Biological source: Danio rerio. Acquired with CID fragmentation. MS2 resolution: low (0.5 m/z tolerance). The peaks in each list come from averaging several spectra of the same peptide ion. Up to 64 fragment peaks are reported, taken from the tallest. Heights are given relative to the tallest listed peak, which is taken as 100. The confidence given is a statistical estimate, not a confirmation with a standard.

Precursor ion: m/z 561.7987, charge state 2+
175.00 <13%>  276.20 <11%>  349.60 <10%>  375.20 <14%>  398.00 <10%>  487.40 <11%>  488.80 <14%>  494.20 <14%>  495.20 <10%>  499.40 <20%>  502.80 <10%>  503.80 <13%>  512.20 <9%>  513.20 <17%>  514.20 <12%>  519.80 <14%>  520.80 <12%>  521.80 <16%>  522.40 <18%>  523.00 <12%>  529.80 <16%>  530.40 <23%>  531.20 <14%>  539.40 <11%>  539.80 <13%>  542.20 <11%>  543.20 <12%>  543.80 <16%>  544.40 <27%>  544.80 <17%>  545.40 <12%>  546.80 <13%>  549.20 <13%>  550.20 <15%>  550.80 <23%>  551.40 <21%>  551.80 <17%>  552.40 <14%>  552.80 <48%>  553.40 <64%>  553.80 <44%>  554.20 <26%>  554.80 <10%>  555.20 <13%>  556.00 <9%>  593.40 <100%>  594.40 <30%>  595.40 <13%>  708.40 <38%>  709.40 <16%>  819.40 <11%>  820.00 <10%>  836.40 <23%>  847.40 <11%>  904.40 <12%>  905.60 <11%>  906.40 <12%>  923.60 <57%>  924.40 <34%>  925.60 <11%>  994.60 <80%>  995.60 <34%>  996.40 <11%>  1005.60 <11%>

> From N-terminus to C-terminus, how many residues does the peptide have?
It contains 10 residues.

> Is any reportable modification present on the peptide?
No, none to report.

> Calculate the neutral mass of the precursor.
The expression (m/z − 1.00728) × 2 evaluates to 1121.583 Da.

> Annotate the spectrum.
y1	175.00
y2	276.20
y3	375.20
y4	522.40
y5	593.40
y6	708.40
y7	836.40
y8	923.60
y9	994.60
b5	530.40
b8	847.40
b5-NH3	513.20
p-H2O++	552.80
y5 M+1	594.40
y6 M+1	709.40
y8 M+1	924.40
y9 M+1	995.60

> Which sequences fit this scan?
KASQDAFVTR
ID confidence: confident, 99%
Lower-ranked matches: n/a